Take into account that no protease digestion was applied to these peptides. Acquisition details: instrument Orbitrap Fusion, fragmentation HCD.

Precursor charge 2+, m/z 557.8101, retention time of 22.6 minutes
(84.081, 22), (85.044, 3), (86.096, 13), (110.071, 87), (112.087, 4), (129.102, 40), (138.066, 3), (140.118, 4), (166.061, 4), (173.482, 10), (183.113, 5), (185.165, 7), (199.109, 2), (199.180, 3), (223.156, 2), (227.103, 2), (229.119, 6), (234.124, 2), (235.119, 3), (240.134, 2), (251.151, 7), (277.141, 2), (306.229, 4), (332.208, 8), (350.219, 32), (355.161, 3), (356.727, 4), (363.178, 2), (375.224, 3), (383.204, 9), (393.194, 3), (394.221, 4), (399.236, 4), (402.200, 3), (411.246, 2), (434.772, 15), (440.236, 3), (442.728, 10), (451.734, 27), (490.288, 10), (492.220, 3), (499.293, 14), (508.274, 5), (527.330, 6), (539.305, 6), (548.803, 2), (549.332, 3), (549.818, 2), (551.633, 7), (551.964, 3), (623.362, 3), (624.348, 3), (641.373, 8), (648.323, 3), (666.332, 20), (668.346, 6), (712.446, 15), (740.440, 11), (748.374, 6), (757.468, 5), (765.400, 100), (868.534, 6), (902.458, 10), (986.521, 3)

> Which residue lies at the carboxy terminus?
Valine, symbol V.

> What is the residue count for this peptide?
Peptide length = 9 residues.

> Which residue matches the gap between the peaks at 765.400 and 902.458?
The residue mass of histidine (H) is 137.059, which matches the gap of 137.058.

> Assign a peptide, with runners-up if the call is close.
1) VLHPEQHRV, confident, 99%

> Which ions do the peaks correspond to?
immonium L/I (86.096) | immonium H (110.071) | immonium R-NH3 (112.087) | a2 (185.165) | PE-CO internal (199.109) | LH-CO internal (223.156) | PE internal (227.103) | HP internal (235.119) | LH internal (251.151) | b3-H2O (332.208) | b3 (350.219) | PEQ internal (355.161) | y6^2+ (383.204) | y3-NH3 (394.221) | y3 (411.246) | y7-H2O^2+ (442.728) | y7^2+ (451.734) | HPEQ internal (492.220) | y8^2+ (508.274) | y4 (539.305) | p-H2O^2+ (548.803) | PEQHR internal (648.323) | y5 (668.346) | y6-NH3 (748.374) | y6 (765.400) | y7 (902.458)

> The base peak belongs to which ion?
m/z 765.400 = y6; the last 6 residues (PEQHRV), charge 1+.